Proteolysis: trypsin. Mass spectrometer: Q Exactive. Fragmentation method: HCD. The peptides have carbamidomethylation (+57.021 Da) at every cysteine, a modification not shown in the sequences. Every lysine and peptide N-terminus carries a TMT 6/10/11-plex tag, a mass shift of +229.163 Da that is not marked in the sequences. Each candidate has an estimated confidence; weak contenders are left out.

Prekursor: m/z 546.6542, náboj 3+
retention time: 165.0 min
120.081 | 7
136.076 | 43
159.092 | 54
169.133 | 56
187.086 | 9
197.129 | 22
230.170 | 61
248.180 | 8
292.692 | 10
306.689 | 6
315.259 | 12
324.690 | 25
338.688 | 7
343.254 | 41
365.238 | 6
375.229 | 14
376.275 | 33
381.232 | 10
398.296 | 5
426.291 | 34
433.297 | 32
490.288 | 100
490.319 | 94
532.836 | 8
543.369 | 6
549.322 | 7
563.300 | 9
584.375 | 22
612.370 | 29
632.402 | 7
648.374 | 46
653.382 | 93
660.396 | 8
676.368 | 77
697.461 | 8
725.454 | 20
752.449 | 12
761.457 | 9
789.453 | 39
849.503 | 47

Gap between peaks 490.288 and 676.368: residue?
With a residue mass of 186.079, tryptophan (W) matches the gap of 186.080.

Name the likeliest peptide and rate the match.
LM[Oxidation]WIPVYGGK
Estimated probability: 0.99

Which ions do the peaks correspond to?
immonium Y 136.076
immonium W 159.092
int. PV-CO 169.133
int. PV 197.129
tag ion 230.170
a1 315.259
b1 343.254
y1 376.275
b2-CH4SO 426.291
y2 433.297
b2 490.288
y3 490.319
b3-CH4SO 612.370
a3 648.374
y4 653.382
b3 676.368
b4-CH4SO 725.454
y5 752.449
a4 761.457
b4 789.453
y6 849.503

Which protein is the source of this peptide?
Collagen alpha-1(XIV) chain (COL14A1, Q05707), residues 656 to 665.